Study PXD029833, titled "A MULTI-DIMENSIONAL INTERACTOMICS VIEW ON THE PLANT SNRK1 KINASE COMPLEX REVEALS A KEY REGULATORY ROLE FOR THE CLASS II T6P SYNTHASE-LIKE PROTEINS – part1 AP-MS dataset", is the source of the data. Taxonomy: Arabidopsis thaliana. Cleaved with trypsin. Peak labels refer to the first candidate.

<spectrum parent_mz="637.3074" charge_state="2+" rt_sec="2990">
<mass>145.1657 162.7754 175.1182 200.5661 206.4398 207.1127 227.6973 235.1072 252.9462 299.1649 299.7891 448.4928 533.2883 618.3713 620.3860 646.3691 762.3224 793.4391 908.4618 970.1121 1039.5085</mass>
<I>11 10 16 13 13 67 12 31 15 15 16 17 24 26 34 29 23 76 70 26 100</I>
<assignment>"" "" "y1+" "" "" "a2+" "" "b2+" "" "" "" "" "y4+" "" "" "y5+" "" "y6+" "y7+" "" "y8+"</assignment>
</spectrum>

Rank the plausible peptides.
AYMDFLNMIR
Estimated confidence: high

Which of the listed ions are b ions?
b2.

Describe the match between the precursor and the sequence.
Compared with the calculated m/z (637.3070), the error amounts to +0.6 ppm.

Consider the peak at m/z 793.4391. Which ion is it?
The ion y6+ accounts for m/z 793.4391: the last 6 residues (FLNMIR), charge 1+.